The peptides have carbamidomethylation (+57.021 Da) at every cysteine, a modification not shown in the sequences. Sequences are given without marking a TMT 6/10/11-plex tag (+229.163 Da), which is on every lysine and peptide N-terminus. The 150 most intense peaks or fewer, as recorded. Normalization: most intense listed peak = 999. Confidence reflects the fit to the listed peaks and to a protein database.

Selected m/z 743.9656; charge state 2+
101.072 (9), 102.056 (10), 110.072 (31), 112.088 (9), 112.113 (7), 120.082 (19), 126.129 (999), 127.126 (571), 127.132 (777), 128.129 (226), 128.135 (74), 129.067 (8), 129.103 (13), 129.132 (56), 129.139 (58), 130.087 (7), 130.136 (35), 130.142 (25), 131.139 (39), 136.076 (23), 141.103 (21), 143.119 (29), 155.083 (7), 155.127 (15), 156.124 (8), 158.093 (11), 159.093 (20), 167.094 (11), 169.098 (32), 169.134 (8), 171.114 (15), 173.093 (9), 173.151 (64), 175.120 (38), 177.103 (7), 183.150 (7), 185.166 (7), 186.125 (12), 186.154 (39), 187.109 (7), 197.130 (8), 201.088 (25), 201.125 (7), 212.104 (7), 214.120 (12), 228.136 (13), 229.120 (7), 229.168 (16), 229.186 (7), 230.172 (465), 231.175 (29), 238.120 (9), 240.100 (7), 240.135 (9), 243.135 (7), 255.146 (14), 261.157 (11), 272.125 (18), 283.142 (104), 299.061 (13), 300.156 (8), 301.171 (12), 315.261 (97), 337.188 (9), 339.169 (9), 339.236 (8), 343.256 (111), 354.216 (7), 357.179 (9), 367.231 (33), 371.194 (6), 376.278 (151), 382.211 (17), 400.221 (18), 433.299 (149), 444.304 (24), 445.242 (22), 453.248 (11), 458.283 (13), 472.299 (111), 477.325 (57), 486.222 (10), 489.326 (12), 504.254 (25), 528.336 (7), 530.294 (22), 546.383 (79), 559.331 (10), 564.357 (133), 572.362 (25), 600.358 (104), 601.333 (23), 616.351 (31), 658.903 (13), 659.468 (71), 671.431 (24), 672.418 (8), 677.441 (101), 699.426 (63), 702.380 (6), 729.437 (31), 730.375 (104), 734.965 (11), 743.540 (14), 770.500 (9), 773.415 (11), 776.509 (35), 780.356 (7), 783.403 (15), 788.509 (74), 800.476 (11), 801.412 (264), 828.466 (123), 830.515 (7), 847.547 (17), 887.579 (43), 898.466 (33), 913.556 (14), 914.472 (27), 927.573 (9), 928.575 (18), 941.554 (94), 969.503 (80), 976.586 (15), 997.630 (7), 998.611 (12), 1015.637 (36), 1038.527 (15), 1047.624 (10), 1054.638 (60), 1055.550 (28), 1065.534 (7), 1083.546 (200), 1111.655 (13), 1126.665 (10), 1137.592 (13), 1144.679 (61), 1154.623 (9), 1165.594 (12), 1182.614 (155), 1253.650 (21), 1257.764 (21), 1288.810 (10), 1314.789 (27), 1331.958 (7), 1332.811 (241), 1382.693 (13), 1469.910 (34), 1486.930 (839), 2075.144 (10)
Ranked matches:
  IEQVELLGK, probability 0.99
Mods: only the fixed ones
Elemental formula: C62[13C]8H121N13[15N]2O19
Calculated monoisotopic mass: 1485.9172 Da
Precursor error: -0.4 ppm
Intensity explained: 67%
Bond coverage: 8 of 8
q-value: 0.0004
Taxon: Cupriavidus necator
Neutral mass: 1485.917 Da
Residues the ladder does not order: none
What each peak is: 376.278 -> y1 +K, 433.299 -> y2 +G, 546.383 -> y3 +L, 659.468 -> y4 +L, 788.509 -> y5 +E, 887.579 -> y6 +V, 1015.637 -> y7 +Q, 1144.679 -> y8 +E, 343.256 -> b1 +I, 472.299 -> b2 +E, 600.358 -> b3 +Q, 699.426 -> b4 +V, 828.466 -> b5 +E, 941.554 -> b6 +L, 1054.638 -> b7 +L, 1111.655 -> b8 +G, 770.500 -> y5-H2O, 997.630 -> y7-H2O, 998.611 -> y7-NH3, 1126.665 -> y8-H2O, 315.261 -> a1, 444.304 -> a2, 572.362 -> a3, 671.431 -> a4, 800.476 -> a5, 913.556 -> a6, 734.965 -> parent-H2O^2, 1486.930 -> parent, 339.169 -> internal-EQV-H2O, 357.179 -> internal-EQV, 486.222 -> internal-EQVE, 101.072 -> imm(Q), 102.056 -> imm(E), 230.172 -> intact tag, 126.129 -> tag reporter, 127.126 -> tag reporter, 127.132 -> tag reporter, 128.129 -> tag reporter, 128.135 -> tag reporter, 129.132 -> tag reporter, 129.139 -> tag reporter, 130.136 -> tag reporter, 130.142 -> tag reporter, 131.139 -> tag reporter, 231.175 -> intact tag+i

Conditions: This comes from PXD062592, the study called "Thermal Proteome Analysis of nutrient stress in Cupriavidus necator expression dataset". In terms of species, the sample is from Cupriavidus necator H16. Cells lysed in urea or heated over a 30–100 °C gradient then lysed; tryptic digestion, TMT-10plex labelling for thermal profiling; nano-LC C18, 300 min gradient; Q Exactive positive mode, top-12 DDA HCD; MaxQuant search. For digestion, trypsin was used. Which instrument? Q Exactive. Fragments with a clear isotope pattern were recalculated as singly charged ions.